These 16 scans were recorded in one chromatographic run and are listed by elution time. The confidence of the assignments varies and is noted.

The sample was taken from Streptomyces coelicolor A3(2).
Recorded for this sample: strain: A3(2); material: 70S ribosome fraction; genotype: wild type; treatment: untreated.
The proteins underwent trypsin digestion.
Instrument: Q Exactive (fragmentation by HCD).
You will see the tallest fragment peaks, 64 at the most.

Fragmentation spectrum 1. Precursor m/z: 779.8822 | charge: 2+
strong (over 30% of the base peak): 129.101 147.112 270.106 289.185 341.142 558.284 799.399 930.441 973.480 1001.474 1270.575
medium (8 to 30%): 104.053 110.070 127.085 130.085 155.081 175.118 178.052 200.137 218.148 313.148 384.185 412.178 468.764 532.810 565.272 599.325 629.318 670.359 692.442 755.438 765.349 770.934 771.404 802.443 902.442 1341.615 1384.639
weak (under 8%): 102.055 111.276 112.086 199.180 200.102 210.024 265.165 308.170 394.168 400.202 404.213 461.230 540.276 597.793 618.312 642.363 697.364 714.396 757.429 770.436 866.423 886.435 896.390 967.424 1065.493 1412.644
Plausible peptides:
1. [Carbamidomethyl]-RLTGNAEMAPGDAAK (0.35)
Measured neutral mass: 1557.750 Da
Peaks accounted for:
mz,ion
102.055,Imm-E
104.053,Imm-M
112.086,Imm-R-17
127.085,internal PG-28
129.101,y1-18
130.085,y1-17
147.112,y1
155.081,internal PG
200.137,y2-18
218.148,y2
270.106,internal PGD
289.185,y3
341.142,internal APGD
400.202,b7^2+
404.213,y4
412.178,internal PGDAA
461.230,y5
540.276,y6-18
558.284,y6
599.325,b5
629.318,y7
642.363,a6
670.359,b6
771.404,a7
799.399,b7
902.442,a8
930.441,b8
973.480,a9
1001.474,b9
1270.575,b12
1341.615,b13
1412.644,b14

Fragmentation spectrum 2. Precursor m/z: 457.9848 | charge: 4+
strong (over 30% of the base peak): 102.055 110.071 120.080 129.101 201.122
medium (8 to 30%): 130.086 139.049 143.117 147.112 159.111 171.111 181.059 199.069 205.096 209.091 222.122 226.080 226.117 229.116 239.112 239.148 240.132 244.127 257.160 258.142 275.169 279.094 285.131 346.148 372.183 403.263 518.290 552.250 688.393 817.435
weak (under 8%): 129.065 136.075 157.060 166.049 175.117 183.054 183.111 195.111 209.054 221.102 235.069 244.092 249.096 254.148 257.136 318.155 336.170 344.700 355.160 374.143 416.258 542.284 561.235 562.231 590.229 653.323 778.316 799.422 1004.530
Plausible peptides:
1. VENPTHFSVEGIDKQK at M+1 (0.90)
Modifications: none; Intensity explained: 55%; Bonds covered: 7 of 15; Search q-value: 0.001; Measured neutral mass: 1827.910 Da (M+1 peak); Stretches of unproven order: V1-E2, N3-V9, G11-I12
Peaks accounted for:
mz,ion
102.055,Imm-E
110.071,Imm-H
120.080,Imm-F
129.101,y1-18
130.086,y1-17
147.112,y1
201.122,a2
229.116,b2
257.160,y2-18
258.142,y2-17
275.169,y2
344.700,y6^2+
372.183,internal DKQ
403.263,y3
518.290,y4
688.393,y6
799.422,y7-18
817.435,y7

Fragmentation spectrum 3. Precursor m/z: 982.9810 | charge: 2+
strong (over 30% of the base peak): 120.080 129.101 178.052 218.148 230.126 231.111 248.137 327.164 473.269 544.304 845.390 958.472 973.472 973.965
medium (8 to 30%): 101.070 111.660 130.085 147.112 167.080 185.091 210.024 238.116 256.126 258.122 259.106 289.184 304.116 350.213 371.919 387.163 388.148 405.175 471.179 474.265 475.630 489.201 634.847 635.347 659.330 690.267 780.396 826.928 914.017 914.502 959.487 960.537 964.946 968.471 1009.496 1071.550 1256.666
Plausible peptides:
1. QFETSDGKLLGEDAPSAAK at M+1 (0.99)
Modifications: none; Intensity explained: 71%; Bonds covered: 11 of 18; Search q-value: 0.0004; Measured neutral mass: 1963.947 Da (M+1 peak); Stretches of unproven order: Q1-E3, T4-D6, G7-K8, G11-E12, P15-S16
Peaks accounted for:
mz,ion
101.070,a1
120.080,Imm-F
129.101,y1-18
130.085,y1-17
147.112,y1
167.080,internal PS-18
185.091,internal PS
218.148,y2
238.116,internal APS-18
248.137,a2
256.126,internal APS
258.122,b2-18
259.106,b2-17
289.184,y3
327.164,internal APSA
387.163,b3-18
388.148,b3-17
405.175,b3
473.269,y5
489.201,b4-17
544.304,y6
659.330,y7
690.267,b6-18
780.396,y16^2+
845.390,y9
958.472,y10
973.472,prec-18^2+
973.965,prec-17^2+
1071.550,y11
1256.666,y13

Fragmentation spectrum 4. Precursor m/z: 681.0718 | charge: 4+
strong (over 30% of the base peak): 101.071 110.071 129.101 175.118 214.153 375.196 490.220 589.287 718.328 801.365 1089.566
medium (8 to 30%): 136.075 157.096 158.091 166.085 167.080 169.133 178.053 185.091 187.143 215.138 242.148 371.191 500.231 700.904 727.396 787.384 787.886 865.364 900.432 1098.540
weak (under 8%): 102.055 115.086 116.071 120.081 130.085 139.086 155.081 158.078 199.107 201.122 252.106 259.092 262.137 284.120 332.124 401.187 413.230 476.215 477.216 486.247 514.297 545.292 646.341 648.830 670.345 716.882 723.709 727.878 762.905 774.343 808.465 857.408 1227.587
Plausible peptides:
1. [Carbamidomethyl]-AIEEIGKYHPTYNPSVM[Oxidation]EVDAER (0.75)
Measured neutral mass: 2720.258 Da
Peaks accounted for:
mz,ion
101.071,a1
102.055,Imm-E
110.071,Imm-H
136.075,Imm-Y
157.096,internal PS-28
158.091,y1-17
167.080,internal PS-18
175.118,y1
185.091,internal PS
199.107,internal PT
214.153,a2
242.148,b2
259.092,internal EE
371.191,b3
375.196,y3
490.220,y4
500.231,b4
589.287,y5
648.830,b11^2+
670.345,b6
718.328,y6
787.384,b13^2+
787.886,b13^2+ iso1
801.365,y7-64
865.364,y7
900.432,y8-64
1098.540,b9

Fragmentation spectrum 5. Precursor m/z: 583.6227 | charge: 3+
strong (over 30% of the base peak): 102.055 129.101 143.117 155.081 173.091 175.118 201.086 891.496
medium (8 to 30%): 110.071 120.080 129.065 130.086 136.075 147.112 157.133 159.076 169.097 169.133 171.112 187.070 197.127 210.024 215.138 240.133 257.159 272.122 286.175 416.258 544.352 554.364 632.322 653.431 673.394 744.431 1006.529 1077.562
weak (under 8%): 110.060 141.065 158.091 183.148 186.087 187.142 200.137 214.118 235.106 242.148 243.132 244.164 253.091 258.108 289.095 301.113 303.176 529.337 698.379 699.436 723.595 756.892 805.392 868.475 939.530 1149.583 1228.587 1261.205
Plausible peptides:
1. AEAGGVDAADFAEKLQR at M+1 (0.99)
Modifications: none; Intensity explained: 40%; Bonds covered: 12 of 16; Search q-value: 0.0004; Measured neutral mass: 1747.846 Da (M+1 peak); Stretches of unproven order: A1-E2, G4-V6, D7-A8
Peaks accounted for:
mz,ion
102.055,Imm-E
120.080,Imm-F
158.091,y1-17
173.091,a2
175.118,y1
186.087,internal AGG
201.086,b2
214.118,internal GGV
258.108,internal EAG
272.122,b3
303.176,y2
416.258,y3
544.352,y4
632.322,y11^2+
673.394,y5
744.431,y6
891.496,y7
1006.529,y8
1077.562,y9

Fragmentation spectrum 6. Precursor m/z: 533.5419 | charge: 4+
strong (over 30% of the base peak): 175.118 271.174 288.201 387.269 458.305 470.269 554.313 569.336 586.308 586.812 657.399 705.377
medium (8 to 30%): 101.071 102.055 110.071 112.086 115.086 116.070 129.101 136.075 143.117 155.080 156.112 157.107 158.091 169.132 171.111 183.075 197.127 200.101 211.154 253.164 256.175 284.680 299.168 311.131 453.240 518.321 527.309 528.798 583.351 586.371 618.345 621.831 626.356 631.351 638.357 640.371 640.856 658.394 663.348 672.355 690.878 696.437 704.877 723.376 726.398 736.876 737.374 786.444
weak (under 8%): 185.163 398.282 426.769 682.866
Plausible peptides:
1. RVVDLIRGM[Oxidation]DATEAQAVLR at M+2 (0.99)
Modifications: oxidation on M9; Intensity explained: 64%; Bonds covered: 14 of 18; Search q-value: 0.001; Measured neutral mass: 2130.138 Da (M+2 peak); Stretches of unproven order: R1-V2, V3-D4, G8-M9, A14-Q15
Peaks accounted for:
mz,ion
101.071,Imm-Q
102.055,Imm-E
112.086,Imm-R-17
143.117,internal AV-28
157.107,y1-18
158.091,y1-17
171.111,internal AV
175.118,y1
200.101,internal AQ
256.175,b2
271.174,y2-17
288.201,y2
299.168,internal QAV
387.269,y3
426.769,b7^2+
453.240,b4-17
458.305,y4
470.269,b4
528.798,b9^2+
569.336,y5-17
583.351,b5
586.308,b10^2+
586.812,b10^2+ iso1
621.831,b11^2+
640.371,y6-17
657.399,y6
663.348,b12-18^2+
672.355,b12^2+
696.437,b6
736.876,b13^2+
737.374,b13^2+ iso1
786.444,y7

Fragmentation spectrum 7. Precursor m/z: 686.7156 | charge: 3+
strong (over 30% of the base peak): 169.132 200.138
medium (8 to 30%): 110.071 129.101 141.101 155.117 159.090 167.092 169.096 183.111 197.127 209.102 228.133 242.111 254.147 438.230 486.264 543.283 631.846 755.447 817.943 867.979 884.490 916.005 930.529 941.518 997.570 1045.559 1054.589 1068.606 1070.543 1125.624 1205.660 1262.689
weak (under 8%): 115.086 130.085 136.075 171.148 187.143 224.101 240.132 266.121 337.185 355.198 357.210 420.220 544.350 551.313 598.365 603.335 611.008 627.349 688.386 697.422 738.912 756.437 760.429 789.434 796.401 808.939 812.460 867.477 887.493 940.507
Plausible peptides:
1. NIPVGTTIH[Carbamidomethyl]AIELRPGGGAK (0.75)
Measured neutral mass: 2057.125 Da
Peaks accounted for:
mz,ion
110.071,Imm-H
129.101,y1-18
130.085,y1-17
169.132,internal PV-28
197.127,internal PV
200.138,a2
228.133,b2
254.147,internal PVG
266.121,internal H[Carbamidomethyl]A
486.264,y6
611.008,y18^3+
631.846,y12^2+
688.386,y13^2+
738.912,y14^2+
755.447,y8
789.434,y15^2+
808.939,y16-18^2+
817.943,y16^2+
867.477,y17^2+
867.979,y17^2+ iso1
884.490,y9
916.005,y18^2+
997.570,y10
1068.606,y11
1262.689,y12

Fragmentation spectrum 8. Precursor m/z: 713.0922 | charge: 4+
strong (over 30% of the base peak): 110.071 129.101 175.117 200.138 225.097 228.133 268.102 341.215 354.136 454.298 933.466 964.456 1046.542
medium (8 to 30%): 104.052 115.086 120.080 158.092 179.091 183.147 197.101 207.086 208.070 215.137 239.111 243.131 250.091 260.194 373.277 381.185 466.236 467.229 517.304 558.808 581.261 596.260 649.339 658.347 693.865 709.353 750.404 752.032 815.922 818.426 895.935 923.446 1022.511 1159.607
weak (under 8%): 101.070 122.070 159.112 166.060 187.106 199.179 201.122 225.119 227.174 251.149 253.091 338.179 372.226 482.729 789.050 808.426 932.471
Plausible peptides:
1. SHEIEPIDHC[Carbamidomethyl]MIAAEGVSELGIERR at M+1 (0.90)
Modifications: carbamidomethylation on C10; Intensity explained: 34%; Bonds covered: 11 of 24; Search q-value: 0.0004; Measured neutral mass: 2848.340 Da (M+1 peak); Stretches of unproven order: S1-H2, I4-E5, P6-D8, A14-E19, L20-R24
Peaks accounted for:
mz,ion
104.052,Imm-M
110.071,Imm-H
158.092,y1-17
175.117,y1
197.101,a2
207.086,b2-18
225.097,b2
354.136,b3
372.226,y6^2+
596.260,b5
649.339,y12-18^2+
658.347,y12^2+
693.865,y13^2+
750.404,y14^2+
815.922,y15^2+
895.935,y16^2+
964.456,y17^2+

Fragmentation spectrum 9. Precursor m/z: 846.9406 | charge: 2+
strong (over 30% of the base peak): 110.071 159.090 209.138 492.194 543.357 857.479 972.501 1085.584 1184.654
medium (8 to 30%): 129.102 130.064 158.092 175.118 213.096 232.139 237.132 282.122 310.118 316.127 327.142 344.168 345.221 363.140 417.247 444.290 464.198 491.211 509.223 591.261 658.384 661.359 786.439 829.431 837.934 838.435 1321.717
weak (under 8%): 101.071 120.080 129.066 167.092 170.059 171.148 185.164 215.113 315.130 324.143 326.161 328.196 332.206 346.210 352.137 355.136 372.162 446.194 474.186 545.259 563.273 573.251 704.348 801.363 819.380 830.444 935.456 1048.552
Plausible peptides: no peptide assigned
Measured neutral mass: 1691.867 Da

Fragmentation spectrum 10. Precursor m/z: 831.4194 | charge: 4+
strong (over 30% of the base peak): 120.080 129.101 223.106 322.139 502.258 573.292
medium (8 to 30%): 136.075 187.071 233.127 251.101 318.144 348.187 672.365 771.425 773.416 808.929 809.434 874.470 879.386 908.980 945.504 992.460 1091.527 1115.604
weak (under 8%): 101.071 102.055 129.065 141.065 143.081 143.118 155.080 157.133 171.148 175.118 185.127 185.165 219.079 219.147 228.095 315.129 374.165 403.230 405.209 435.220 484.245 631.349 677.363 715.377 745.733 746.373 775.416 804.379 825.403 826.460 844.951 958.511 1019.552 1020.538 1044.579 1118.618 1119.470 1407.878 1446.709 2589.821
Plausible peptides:
1. TSGGGKDFELVGEQVEAAPYGIAVAKDNTQLR at M+2 (0.85)
2. TSGGGKDFELVGEQ[Deamidated]VEAAPYGIAVAKDNTQLR at M+1 (0.05)
Modifications: none; Intensity explained: 36%; Bonds covered: 14 of 31; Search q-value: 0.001; Measured neutral mass: 3321.648 Da (M+2 peak); Stretches of unproven order: T1-E9, G12-Q14, E16-A17, P19-I22, N28-L31
Peaks accounted for for the leading candidate:
mz,ion
101.071,Imm-Q
102.055,Imm-E
120.080,Imm-F
136.075,Imm-Y
175.118,y1
228.095,b3-18
315.129,internal GEQ
318.144,internal PYG
405.209,internal YGIA
631.349,y5
746.373,y6
773.416,y14^2+
808.929,y15^2+
809.434,y15^2+ iso1
874.470,y7
879.386,b9
908.980,y17^2+
945.504,y8
958.511,y18^2+
992.460,b10
1044.579,y9
1091.527,b11
1115.604,y10

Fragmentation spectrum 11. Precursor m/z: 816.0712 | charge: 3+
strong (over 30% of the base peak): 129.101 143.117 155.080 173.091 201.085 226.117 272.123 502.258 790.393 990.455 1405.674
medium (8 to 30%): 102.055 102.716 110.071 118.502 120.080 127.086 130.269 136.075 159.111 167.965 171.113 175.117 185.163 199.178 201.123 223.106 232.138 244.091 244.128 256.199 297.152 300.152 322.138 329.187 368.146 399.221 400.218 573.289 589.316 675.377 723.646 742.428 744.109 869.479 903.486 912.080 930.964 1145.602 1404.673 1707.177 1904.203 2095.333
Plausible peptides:
1. AEAATAAGADIVGSDELIDEVSKGR at M+1 (0.90)
Modifications: none; Intensity explained: 42%; Bonds covered: 9 of 24; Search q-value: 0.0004; Measured neutral mass: 2445.192 Da (M+1 peak); Stretches of unproven order: A1-E2, A4-V12, G13-D15, E16-L17, E20-K23
Peaks accounted for:
mz,ion
102.055,Imm-E
173.091,a2
175.117,y1
201.085,b2
232.138,y2
244.091,internal GAD
244.128,a3
272.123,b3
300.152,internal ADI
329.187,y6-18^2+
399.221,internal ADIV
675.377,y6
790.393,y7
903.486,y8
1145.602,y10
1404.673,y13
1405.674,y13 iso1

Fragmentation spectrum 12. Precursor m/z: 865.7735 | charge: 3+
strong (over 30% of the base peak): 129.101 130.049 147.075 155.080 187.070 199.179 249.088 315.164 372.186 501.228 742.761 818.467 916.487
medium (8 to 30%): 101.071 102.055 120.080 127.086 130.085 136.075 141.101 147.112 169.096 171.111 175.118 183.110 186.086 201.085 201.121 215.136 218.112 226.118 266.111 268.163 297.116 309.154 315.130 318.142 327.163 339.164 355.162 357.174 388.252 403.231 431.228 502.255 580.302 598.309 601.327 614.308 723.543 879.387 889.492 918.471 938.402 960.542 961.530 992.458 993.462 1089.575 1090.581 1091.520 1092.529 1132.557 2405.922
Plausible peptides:
1. TSGGGKDFELVGEQVEAAPYGIAVAK at M+2 (0.90)
Modifications: none; Intensity explained: 28%; Bonds covered: 9 of 25; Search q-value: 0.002; Measured neutral mass: 2594.299 Da (M+2 peak); Stretches of unproven order: T1-E9, G12-V15, P19-I22, A23-A25
Peaks accounted for:
mz,ion
101.071,Imm-Q
102.055,Imm-E
120.080,Imm-F
129.101,y1-18
130.085,y1-17
136.075,Imm-Y
147.112,y1
201.121,y2-17
218.112,a3
388.252,y4
818.467,y8
879.387,b9
889.492,y9
960.542,y10
992.458,b10
993.462,b10 iso1
1089.575,y11
1090.581,y11 iso1
1091.520,b11
1092.529,b11 iso1

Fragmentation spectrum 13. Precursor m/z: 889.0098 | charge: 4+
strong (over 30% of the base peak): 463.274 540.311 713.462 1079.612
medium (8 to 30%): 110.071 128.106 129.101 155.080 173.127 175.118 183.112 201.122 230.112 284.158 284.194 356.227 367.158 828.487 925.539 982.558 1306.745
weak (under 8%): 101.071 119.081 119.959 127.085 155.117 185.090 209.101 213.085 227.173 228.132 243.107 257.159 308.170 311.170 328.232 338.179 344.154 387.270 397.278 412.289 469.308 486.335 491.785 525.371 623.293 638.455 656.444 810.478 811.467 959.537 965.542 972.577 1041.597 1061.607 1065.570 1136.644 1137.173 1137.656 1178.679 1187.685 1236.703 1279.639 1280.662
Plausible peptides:
1. VTTQNLTVHAVDAEKGLLLIKGAVPGPN[Deamidated]GGLVLVR at M+2 (0.90)
Modifications: deamidation on N28; Intensity explained: 82%; Bonds covered: 13 of 34; Measured neutral mass: 3552.010 Da (M+2 peak); Stretches of unproven order: V1-T2, T3-A10, V11-K21, G22-A23, G30-L31, L33-V34
Peaks accounted for:
mz,ion
101.071,Imm-Q
110.071,Imm-H
127.085,internal PG-28
155.080,internal PG
173.127,a2
175.118,y1
183.112,b2-18
185.090,internal PN[Deamidated]-28
201.122,b2
209.101,internal HA
213.085,internal PN[Deamidated]
227.173,internal LL
228.132,internal NL
230.112,internal TQ
243.107,internal QN
257.159,y2-17
284.158,b3-18
284.194,internal GLL
308.170,internal VHA
338.179,internal TVH
344.154,internal TQN
356.227,internal KGAV
367.158,internal PGPN[Deamidated]
387.270,y3
397.278,internal GLLL
412.289,internal KGLL
463.274,y9^2+
469.308,y4-17
486.335,y4
491.785,y10^2+
540.311,y11^2+
656.444,y6
713.462,y7
811.467,y8-17
828.487,y8
925.539,y9
965.542,y10-17
982.558,y10
1065.570,b10
1079.612,y11
1178.679,y12
1236.703,b24^2+
1306.745,y14

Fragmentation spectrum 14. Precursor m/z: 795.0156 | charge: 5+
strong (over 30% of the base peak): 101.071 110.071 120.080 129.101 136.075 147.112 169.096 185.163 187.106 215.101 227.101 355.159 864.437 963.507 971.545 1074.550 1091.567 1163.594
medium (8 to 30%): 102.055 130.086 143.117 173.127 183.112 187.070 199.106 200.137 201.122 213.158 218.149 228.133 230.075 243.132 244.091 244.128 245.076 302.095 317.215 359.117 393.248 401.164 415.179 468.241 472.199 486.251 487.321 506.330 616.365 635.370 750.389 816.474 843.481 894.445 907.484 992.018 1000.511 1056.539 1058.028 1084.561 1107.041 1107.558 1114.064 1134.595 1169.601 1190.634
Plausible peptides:
1. VDEGIEGLVHISELAERHVEIPEQVVQVNDEIFVK at M+2 (0.90)
Modifications: none; Intensity explained: 49%; Bonds covered: 11 of 34; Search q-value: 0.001; Measured neutral mass: 3970.042 Da (M+2 peak); Stretches of unproven order: V1-D2, E3-G4, I5-I21, P22-V25, N29-D30, F33-V34
Peaks accounted for:
mz,ion
101.071,Imm-Q
102.055,Imm-E
110.071,Imm-H
120.080,Imm-F
129.101,y1-18
130.086,y1-17
147.112,y1
187.106,a2
215.101,b2
302.095,internal DEG
355.159,internal PEQ
359.117,internal NDE
393.248,y3
401.164,b4
415.179,internal DEGI
468.241,internal IPEQ
472.199,internal NDEI
506.330,y4
635.370,y5
864.437,y7
894.445,b9-18
963.507,y8
1091.567,y9
1163.594,b21^2+
1190.634,y10

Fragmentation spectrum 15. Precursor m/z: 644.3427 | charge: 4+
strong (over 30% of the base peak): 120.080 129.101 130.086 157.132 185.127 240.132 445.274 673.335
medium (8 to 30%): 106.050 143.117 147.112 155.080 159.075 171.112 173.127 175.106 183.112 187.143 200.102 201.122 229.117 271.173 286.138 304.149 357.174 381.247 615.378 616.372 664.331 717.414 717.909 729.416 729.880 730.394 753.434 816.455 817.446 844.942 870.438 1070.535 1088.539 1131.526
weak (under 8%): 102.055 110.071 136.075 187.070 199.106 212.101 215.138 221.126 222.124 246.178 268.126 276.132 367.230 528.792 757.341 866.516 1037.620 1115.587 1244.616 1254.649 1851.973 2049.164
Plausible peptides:
1. EKTMTERLLNELLDASNGLGAAVK at M+1 (0.90)
Modifications: none; Intensity explained: 39%; Bonds covered: 8 of 23; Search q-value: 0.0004; Measured neutral mass: 2573.342 Da (M+1 peak); Stretches of unproven order: E1-E11, L13-A15, G18-L19, G20-A22
Peaks accounted for:
mz,ion
102.055,a1
129.101,y1-18
130.086,y1-17
147.112,y1
200.102,internal GAA
240.132,b2-18
246.178,y2
271.173,y6-17^2+
357.174,internal LNE
445.274,y5
615.378,y7
664.331,b11-18^2+
673.335,b11^2+
729.416,y8
729.880,b12^2+
816.455,y9
870.438,b15-18^2+
1115.587,y12

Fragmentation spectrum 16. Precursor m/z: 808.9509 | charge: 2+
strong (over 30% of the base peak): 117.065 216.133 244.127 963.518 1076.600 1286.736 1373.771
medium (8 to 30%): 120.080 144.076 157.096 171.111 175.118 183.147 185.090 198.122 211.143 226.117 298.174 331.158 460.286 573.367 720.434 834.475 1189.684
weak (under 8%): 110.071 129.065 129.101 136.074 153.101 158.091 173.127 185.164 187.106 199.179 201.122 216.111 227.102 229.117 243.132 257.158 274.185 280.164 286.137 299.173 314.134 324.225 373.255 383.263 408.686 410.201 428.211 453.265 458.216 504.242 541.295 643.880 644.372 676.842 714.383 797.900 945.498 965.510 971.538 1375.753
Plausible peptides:
1. [Carbamidomethyl]-SVSPLIENFLSVVR (0.65)
Measured neutral mass: 1615.887 Da
Peaks accounted for:
mz,ion
117.065,a1
120.080,Imm-F
157.096,internal SP-28
158.091,y1-17
173.127,internal LS-28
175.118,y1
183.147,internal PL-28
185.090,internal SP
187.106,internal VS
201.122,internal LS
211.143,internal PL
216.133,a2
226.117,b2-18
243.132,internal IE
244.127,b2
257.158,y2-17
274.185,y2
280.164,internal SPL-18
298.174,internal SPL
324.225,internal PLI
331.158,b3
373.255,y3
410.201,b4-18
428.211,b4
453.265,internal PLIE
460.286,y4
504.242,internal IENF
541.295,b5
573.367,y5
720.434,y6
834.475,y7
963.518,y8
1076.600,y9
1189.684,y10
1286.736,y11
1373.771,y12